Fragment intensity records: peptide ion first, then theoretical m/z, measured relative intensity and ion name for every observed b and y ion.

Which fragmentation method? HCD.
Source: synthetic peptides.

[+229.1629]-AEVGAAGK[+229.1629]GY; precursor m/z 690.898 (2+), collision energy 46
301.207,"0.47" = b1
430.250,"1.00" = b2
529.318,"0.23" = b3
586.340,"0.46" = b4
596.361,"0.09" = y3
653.382,"0.19" = y4
657.377,"0.36" = b5
724.419,"0.13" = y5
728.414,"0.15" = b6
785.435,"0.07" = b7
795.456,"0.06" = y6
852.478,"0.10" = y7
951.546,"0.03" = y8
1080.589,"0.03" = y9

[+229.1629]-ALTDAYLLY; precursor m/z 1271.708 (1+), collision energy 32
301.207,"0.16" = b1
414.291,"0.18" = b2
515.339,"0.11" = b3
630.366,"0.94" = b4
701.403,"0.71" = b5
864.466,"1.00" = b6
977.551,"0.69" = b7
1090.635,"0.25" = b8

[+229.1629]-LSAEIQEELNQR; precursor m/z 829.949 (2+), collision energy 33
175.119,"0.47" = y1
303.178,"0.13" = y2
343.254,"1.00" = b1
417.220,"0.13" = y3
430.286,"0.39" = b2
501.323,"0.24" = b3
530.305,"0.41" = y4
630.366,"0.76" = b4
659.347,"0.33" = y5
743.450,"0.40" = b5
788.390,"0.12" = y6
871.509,"0.27" = b6
916.448,"0.17" = y7
1000.551,"0.24" = b7
1029.532,"0.23" = y8
1129.594,"0.24" = b8
1158.575,"0.09" = y9
1229.612,"0.12" = y10
1242.678,"0.08" = b9
1316.644,"0.34" = y11
1356.721,"0.03" = b10

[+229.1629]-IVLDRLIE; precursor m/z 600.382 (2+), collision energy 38
148.060,"0.11" = y1
261.145,"0.18" = y2
343.254,"0.55" = b1
374.229,"0.02" = y3
413.771,"1.00" = b5(2+)
442.323,"0.43" = b2
470.313,"0.39" = b6(2+)
526.855,"0.44" = b7(2+)
530.330,"0.68" = y4
555.407,"0.30" = b3
645.357,"0.07" = y5
670.434,"0.60" = b4
758.441,"0.15" = y6
857.509,"0.46" = y7
939.619,"0.02" = b6

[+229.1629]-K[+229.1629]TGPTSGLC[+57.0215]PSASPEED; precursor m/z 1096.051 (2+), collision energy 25
263.087,"0.03" = y2
489.183,"0.81" = y4
576.215,"0.29" = y5
587.428,"0.12" = b1
600.871,"0.03" = b8(2+)
647.252,"0.03" = y6
680.887,"0.28" = b9(2+)
688.476,"0.05" = b2
772.929,"0.16" = b11(2+)
808.448,"0.37" = b12(2+)
831.337,"0.59" = y8
851.964,"1.00" = b13(2+)
943.598,"0.05" = b5
965.011,"0.16" = b15(2+)
991.367,"0.18" = y9
1029.532,"0.36" = b16(2+)
1161.473,"0.02" = y11
1200.735,"0.19" = b8
1360.766,"0.35" = b9
1615.888,"0.10" = b12
1702.920,"0.14" = b13

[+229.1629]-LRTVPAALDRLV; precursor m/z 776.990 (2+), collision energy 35
231.170,"0.08" = y2
343.254,"0.11" = b1
387.271,"1.00" = y3
434.284,"0.04" = b6(2+)
469.803,"0.10" = b7(2+)
499.355,"0.15" = b2
502.298,"0.04" = y4
526.345,"0.09" = b8(2+)
583.858,"0.46" = b9(2+)
600.403,"0.05" = b3
605.867,"0.08" = y11(2+)
615.382,"0.02" = y5
661.909,"0.85" = b10(2+)
686.420,"0.03" = y6
699.471,"0.12" = b4
718.451,"0.26" = b11(2+)
854.509,"0.19" = y8
867.561,"0.06" = b6
938.598,"0.09" = b7
953.578,"0.09" = y9
1051.682,"0.07" = b8
1054.625,"0.20" = y10
1166.709,"0.56" = b9

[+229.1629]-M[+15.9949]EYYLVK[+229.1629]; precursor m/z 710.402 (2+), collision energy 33
376.276,"1.00" = y1
377.206,"0.21" = b1
475.344,"0.44" = y2
506.248,"0.14" = b2
588.428,"0.36" = y3
669.312,"0.11" = b3
751.492,"0.30" = y4
832.375,"0.10" = b4
914.555,"0.21" = y5
945.459,"0.09" = b5
1043.597,"0.15" = y6

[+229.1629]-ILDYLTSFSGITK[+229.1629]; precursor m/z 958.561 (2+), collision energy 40
343.254,"0.56" = b1
376.276,"0.54" = y1
456.338,"0.18" = b2
477.323,"0.37" = y2
571.365,"1.00" = b3
590.407,"0.08" = y3
647.429,"0.16" = y4
734.429,"0.48" = b4
847.513,"0.25" = b5
881.529,"0.12" = y6
948.560,"0.14" = b6
968.561,"0.21" = y7
1069.609,"0.21" = y8
1182.661,"0.14" = b8
1345.756,"0.12" = y10
1460.783,"0.08" = y11
1573.867,"0.08" = y12

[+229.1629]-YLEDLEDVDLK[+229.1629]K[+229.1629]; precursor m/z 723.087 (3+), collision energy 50
376.276,"0.52" = y1
393.234,"1.00" = b1
423.812,"0.10" = y3(2+)
481.326,"0.01" = y4(2+)
506.318,"0.34" = b2
530.860,"0.03" = y5(2+)
635.360,"0.26" = b3
733.534,"0.05" = y2
750.387,"0.85" = b4
846.618,"0.05" = y3
863.471,"0.08" = b5
961.645,"0.02" = y4
992.514,"0.05" = b6
1107.541,"0.13" = b7
1321.636,"0.03" = b9

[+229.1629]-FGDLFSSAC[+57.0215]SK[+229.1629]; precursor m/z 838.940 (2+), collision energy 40
376.276,"0.22" = y1
377.239,"0.16" = b1
434.260,"0.09" = b2
463.308,"0.17" = y2
549.287,"1.00" = b3
623.338,"0.16" = y3
662.371,"0.22" = b4
694.376,"0.09" = y4
809.440,"0.12" = b5
868.440,"0.16" = y6
896.472,"0.06" = b6
983.504,"0.05" = b7
1015.508,"0.06" = y7
1054.541,"0.03" = b8
1128.592,"0.07" = y8
1214.571,"0.02" = b9
1300.641,"0.02" = y10
1301.603,"0.02" = b10

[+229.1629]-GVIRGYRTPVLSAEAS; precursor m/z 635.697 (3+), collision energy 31
106.050,"0.50" = y1
177.087,"0.75" = y2
306.130,"0.08" = y3
328.226,"0.42" = b4(2+)
516.319,"0.25" = b7(2+)
566.843,"0.08" = b8(2+)
615.369,"0.50" = b9(2+)
664.904,"0.08" = b10(2+)
721.446,"0.17" = b11(2+)
764.962,"0.17" = b12(2+)
800.480,"0.25" = b13(2+)
865.002,"1.00" = b14(2+)
900.520,"0.25" = b15(2+)

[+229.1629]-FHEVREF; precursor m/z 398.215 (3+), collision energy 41
166.086,"0.08" = y1
226.119,"0.02" = y3(2+)
257.652,"0.10" = b2(2+)
295.129,"0.01" = y2
322.174,"0.07" = b3(2+)
371.708,"0.01" = b4(2+)
377.239,"1.00" = b1
408.704,"0.03" = y6(2+)
451.230,"0.12" = y3
514.298,"0.25" = b2
550.298,"0.28" = y4
643.340,"0.08" = b3
679.341,"0.16" = y5
742.409,"0.01" = b4
816.400,"0.02" = y6

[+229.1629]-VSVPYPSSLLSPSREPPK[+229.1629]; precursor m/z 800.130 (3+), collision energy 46
329.239,"0.51" = b1
376.276,"0.44" = y1
416.271,"1.00" = b2
473.328,"0.27" = y2
515.339,"0.47" = b3
570.381,"0.41" = y3
612.392,"0.04" = b4
699.424,"0.04" = y4
775.455,"0.18" = b5
812.467,"0.04" = y13(2+)
942.525,"0.04" = y15(2+)
959.540,"0.02" = b7
1039.610,"0.03" = y7
1126.642,"0.03" = y8

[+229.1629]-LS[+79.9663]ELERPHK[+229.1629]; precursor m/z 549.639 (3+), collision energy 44
257.171,"0.30" = y2(2+)
305.697,"0.25" = y3(2+)
343.254,"0.19" = b1
376.276,"1.00" = y1
383.748,"0.21" = y4(2+)
448.269,"0.05" = y5(2+)
504.811,"0.18" = y6(2+)
513.335,"0.35" = y2
569.333,"0.07" = y7(2+)
610.387,"0.57" = y3